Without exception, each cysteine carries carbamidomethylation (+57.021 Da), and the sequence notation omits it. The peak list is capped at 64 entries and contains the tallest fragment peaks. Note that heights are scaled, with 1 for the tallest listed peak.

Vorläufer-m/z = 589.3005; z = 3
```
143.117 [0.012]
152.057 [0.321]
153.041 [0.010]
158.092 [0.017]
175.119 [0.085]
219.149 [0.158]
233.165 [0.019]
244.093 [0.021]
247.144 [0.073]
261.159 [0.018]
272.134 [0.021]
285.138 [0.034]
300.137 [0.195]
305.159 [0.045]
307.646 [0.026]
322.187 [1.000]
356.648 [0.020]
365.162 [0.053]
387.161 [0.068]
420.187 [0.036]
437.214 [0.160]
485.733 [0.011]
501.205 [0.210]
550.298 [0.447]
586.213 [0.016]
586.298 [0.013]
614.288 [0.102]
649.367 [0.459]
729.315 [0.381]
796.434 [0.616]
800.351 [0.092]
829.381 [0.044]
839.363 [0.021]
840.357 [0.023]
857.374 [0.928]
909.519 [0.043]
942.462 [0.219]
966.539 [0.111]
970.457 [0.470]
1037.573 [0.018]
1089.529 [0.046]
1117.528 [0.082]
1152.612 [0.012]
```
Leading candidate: RDDNIDAGLFVLDFR - secure, 99%
Mods: none
Chemical formula: C78H120N22O25
Calculated mass: 1764.8795 Da
Mass error: +0.1 ppm
Share of listed intensity explained: 91%
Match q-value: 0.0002
Protein's organism: Caenorhabditis elegans
Residues whose order the peaks leave open: R1-D2
Labelled peaks: {"158.092": "y1-NH3", "175.119": "y1", "219.149": "internal FV-CO", "233.165": "internal LF-CO", "244.093": "internal DAG", "247.144": "internal FV", "261.159": "internal LF", "272.134": "b2", "305.159": "y2-NH3", "307.646": "b5++", "322.187": "y2", "356.648": "b6-NH3++", "365.162": "b6++", "387.161": "b3", "420.187": "y3-NH3", "437.214": "y3", "485.733": "b9++", "501.205": "b4", "550.298": "y4", "586.298": "a5", "614.288": "b5", "649.367": "y5", "729.315": "b6", "796.434": "y6", "800.351": "b7", "829.381": "a8", "839.363": "b8-H2O", "857.374": "b8", "909.519": "y7", "942.462": "a9", "966.539": "y8", "970.457": "b9", "1037.573": "y9", "1089.529": "a10", "1117.528": "b10", "1152.612": "y10"}

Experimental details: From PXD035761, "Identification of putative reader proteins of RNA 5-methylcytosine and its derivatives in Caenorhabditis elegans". This one is from Caenorhabditis elegans. Conditions of this sample: material: whole worm lysate, RNA bait pulldown; time: gravid adult; medium: NGM plates with E. coli HB101. The peptides come from proteins digested with trypsin. Mass spectrometer: Q Exactive. Peaks come from MaxQuant's processed lists, in which most multiply charged fragments are given as 1+.